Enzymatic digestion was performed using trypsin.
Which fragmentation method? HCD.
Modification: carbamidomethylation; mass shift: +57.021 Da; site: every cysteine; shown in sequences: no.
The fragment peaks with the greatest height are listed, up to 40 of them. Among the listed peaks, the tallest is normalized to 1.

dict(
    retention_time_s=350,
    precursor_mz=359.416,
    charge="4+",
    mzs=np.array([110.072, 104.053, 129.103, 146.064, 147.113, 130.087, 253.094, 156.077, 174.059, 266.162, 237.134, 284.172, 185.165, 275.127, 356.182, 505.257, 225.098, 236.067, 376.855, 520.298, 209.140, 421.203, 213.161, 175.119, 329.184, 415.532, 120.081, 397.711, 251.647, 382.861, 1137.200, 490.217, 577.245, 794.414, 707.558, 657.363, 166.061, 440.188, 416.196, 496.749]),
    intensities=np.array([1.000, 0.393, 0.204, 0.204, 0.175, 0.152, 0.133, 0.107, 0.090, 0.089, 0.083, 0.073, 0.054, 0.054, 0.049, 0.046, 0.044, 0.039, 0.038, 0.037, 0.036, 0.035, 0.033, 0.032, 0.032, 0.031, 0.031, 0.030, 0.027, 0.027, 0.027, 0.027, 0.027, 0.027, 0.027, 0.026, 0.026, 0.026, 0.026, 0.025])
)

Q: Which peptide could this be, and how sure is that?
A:
1. [Acetyl]-MDHSQHHHVHK (99%)

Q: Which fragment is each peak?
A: {"104.053": "imm(M)", "110.072": "imm(H)", "129.103": "y1-H2O", "130.087": "y1-NH3", "146.064": "a1", "147.113": "y1", "174.059": "b1", "209.140": "int HV-CO", "225.098": "int HS", "237.134": "int HV", "253.094": "int DH", "266.162": "y2-H2O", "275.127": "int HH", "284.172": "y2", "329.184": "y5^2", "382.861": "y9^3", "397.711": "y6^2", "421.203": "y10^3", "490.217": "int HSQH", "496.749": "y8-NH3^2", "505.257": "y8^2", "520.298": "y4", "657.363": "y5", "794.414": "y6"}